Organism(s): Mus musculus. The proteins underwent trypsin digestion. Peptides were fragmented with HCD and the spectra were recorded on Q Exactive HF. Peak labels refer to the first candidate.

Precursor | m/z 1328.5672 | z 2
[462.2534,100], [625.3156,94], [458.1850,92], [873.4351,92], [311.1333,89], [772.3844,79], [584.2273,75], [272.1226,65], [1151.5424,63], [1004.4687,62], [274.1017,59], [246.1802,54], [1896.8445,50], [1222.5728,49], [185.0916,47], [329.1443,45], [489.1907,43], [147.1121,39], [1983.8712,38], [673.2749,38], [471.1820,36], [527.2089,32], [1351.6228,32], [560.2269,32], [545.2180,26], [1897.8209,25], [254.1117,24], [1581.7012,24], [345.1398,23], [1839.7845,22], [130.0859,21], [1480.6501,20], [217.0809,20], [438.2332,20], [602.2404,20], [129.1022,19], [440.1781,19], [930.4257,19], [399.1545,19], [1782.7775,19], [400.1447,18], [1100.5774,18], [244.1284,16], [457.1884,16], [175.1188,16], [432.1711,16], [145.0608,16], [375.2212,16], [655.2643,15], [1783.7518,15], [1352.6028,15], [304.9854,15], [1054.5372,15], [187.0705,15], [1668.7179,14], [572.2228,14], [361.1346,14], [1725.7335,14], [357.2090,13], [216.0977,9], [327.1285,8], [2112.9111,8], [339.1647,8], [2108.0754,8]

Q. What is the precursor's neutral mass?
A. It is 2655.120 Da, since (m/z − 1.00728) × 2 gives that value.

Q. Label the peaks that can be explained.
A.
147.11 → y(1)
246.18 → y(2)
375.22 → y(3)
462.25 → y(4)
625.32 → y(5)
772.38 → y(6)
873.44 → y(7)
1004.47 → y(8)
1151.54 → y(9)
1222.57 → y(10)
1351.62 → y(11)
1480.65 → y(12)
1581.70 → y(13)
1782.78 → y(16)
1839.78 → y(17)
1983.87 → y(19)
185.09 → b(2)
272.12 → b(3)
329.14 → b(4)
458.19 → b(5)
545.22 → b(6)
602.24 → b(7)
673.27 → b(8)
129.10 → y(1)-18
130.09 → y(1)-17
357.21 → y(3)-18
254.11 → b(3)-18
311.13 → b(4)-18
440.18 → b(5)-18
527.21 → b(6)-18
584.23 → b(7)-18
655.26 → b(8)-18
244.13 → a(3)
145.06 → int. SG
187.07 → int. GE
216.10 → int. ASG
217.08 → int. ES
274.10 → int. SGE
345.14 → int. ASGE
361.13 → int. SGES

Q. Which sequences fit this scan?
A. (+42.01)-AASGESGASGGGGSTEEAFMTFYSEVK, near certain